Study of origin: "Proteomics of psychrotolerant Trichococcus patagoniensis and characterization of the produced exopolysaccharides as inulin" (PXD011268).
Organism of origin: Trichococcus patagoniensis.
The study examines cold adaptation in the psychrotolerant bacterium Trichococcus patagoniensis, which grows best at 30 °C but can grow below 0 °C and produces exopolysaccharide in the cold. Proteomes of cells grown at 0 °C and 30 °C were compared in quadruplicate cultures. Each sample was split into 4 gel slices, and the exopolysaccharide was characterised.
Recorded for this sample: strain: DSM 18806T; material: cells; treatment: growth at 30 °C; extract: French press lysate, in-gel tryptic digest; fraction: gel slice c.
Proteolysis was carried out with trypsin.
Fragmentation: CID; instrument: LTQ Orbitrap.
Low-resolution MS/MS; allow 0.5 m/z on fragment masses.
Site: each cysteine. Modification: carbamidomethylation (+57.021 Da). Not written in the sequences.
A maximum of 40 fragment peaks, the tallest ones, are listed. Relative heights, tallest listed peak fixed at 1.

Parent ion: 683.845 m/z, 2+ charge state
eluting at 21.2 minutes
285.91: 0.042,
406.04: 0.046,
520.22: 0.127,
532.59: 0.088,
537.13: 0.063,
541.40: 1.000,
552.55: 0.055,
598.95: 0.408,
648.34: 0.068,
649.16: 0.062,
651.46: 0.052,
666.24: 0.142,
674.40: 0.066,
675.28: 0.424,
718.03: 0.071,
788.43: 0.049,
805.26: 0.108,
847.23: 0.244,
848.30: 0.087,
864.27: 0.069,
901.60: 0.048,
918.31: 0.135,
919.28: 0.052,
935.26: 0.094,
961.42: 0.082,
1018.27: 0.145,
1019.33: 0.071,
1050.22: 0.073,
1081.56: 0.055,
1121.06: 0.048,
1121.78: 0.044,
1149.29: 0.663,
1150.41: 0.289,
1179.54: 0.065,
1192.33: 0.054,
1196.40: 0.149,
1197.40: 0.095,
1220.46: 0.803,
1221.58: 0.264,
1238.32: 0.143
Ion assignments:
b3: 285.91
y4: 406.04
y5: 520.22
y9++: 541.40
y10++: 598.95
y11++: 648.34
y7: 805.26
b7: 847.23
b7 13C: 848.30
y8: 918.31
y8 13C: 919.28
b8: 961.42
b9: 1018.27
b9 13C: 1019.33
y9: 1081.56
b10: 1149.29
b10 13C: 1150.41
y10-NH3: 1179.54
a11: 1192.33
y10: 1196.40
y10 13C: 1197.40
b11: 1220.46
b11 13C: 1221.58
Plausible peptides:
1) AVDYLRENGMAK | firm
Theoretical neutral mass: 1365.6711 Da; Intensity explained: 76%; Cleavages seen: 10 of 11; Precursor neutral mass: 1365.675 Da; Residues the ladder does not order: R6-E7